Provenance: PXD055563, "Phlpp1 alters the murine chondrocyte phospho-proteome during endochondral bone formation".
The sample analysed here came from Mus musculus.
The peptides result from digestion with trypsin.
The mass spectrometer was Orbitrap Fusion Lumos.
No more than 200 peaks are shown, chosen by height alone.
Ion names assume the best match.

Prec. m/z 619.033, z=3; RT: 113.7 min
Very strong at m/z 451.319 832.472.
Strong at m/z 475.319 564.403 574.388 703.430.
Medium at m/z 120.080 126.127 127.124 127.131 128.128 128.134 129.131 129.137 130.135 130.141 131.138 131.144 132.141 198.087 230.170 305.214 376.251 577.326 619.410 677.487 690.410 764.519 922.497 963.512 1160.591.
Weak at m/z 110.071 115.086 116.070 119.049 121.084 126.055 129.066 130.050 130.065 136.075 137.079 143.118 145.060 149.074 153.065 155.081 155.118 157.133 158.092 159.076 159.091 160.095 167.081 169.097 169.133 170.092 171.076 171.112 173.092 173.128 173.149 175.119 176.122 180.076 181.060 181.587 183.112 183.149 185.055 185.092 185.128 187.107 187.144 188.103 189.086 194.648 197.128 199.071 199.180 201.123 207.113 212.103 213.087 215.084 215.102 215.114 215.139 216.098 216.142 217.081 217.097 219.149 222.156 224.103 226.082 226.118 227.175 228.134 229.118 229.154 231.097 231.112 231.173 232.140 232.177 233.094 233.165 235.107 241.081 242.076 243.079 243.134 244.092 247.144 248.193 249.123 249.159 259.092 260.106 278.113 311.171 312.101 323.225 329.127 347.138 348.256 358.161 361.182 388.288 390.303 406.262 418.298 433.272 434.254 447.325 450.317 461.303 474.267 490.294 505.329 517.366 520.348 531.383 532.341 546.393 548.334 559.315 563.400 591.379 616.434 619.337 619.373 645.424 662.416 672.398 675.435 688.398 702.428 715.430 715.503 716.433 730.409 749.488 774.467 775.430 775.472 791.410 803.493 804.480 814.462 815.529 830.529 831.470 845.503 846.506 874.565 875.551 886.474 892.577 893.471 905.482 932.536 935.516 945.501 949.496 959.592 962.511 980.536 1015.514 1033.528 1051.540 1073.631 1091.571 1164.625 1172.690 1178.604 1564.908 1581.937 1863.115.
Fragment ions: 451.319 (y1 +K[TMTpro]) | 564.403 (y2 +L) | 677.487 (y3 +L) | 764.519 (y4 +S) | 892.577 (y5 +Q) | 376.251 (b1 +[TMTpro]-A) | 475.319 (b2 +V) | 574.388 (b3 +V) | 703.430 (b4 +E) | 832.472 (b5 +E) | 963.512 (b6 +M) | 1091.571 (b7 +Q) | 1178.604 (b8 +S) | 874.565 (y5-H2O) | 875.551 (y5-NH3) | 814.462 (b5-H2O) | 945.501 (b6-H2O) | 1160.591 (b8-H2O) | 348.256 (a1) | 447.325 (a2) | 546.393 (a3) | 675.435 (a4) | 804.480 (a5) | 935.516 (a6) | 173.128 (int. SL-CO) | 183.112 (int. SL-H2O) | 188.103 (int. QS-CO) | 198.087 (int. QS-H2O) | 199.180 (int. LL-CO) | 201.123 (int. SL) | 216.098 (int. QS) | 227.175 (int. LL) | 229.118 (int. VE) | 231.097 (int. EE-CO) | 241.081 (int. EE-H2O) | 259.092 (int. EE) | 260.106 (int. MQ) | 329.127 (int. MQS-H2O) | 347.138 (int. MQS) | 358.161 (int. VEE) | 305.214 (intact tag) | 126.127 (reporter) | 127.124 (reporter) | 127.131 (reporter) | 128.128 (reporter) | 128.134 (reporter) | 129.131 (reporter) | 129.137 (reporter) | 130.135 (reporter) | 130.141 (reporter) | 131.138 (reporter) | 131.144 (reporter) | 132.141 (reporter)
Matches:
  [TMTpro]-AVVEEMQSLLK[TMTpro] (firm)
Mods: a TMTpro tag on the N-terminus and a TMTpro tag on K11 | Formula: C70[13C]14H145N15[15N]4O24S | Theoretical neutral mass: 1854.0782 Da | Bonds covered: 10 of 10 | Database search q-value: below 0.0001 | Source protein: Transducin beta-like protein 2 (Tbl2, Q9R099) | Protein positions: 402-412 | Taxon: Mus musculus | Measured neutral mass: 1854.077 Da
Likely also present: [TMTpro]-QGSLIEFSTILEGR [z=3] - 175.119 (y1) | 232.140 (y2) | 361.182 (y3) | 474.267 (y4) | 490.294 (b2) | 577.326 (b3) | 688.398 (y6) | 690.410 (b4) | 775.430 (y7) | 803.493 (b5) | 922.497 (y8) | 932.536 (b6) | 1051.540 (y9) | 1164.625 (y10)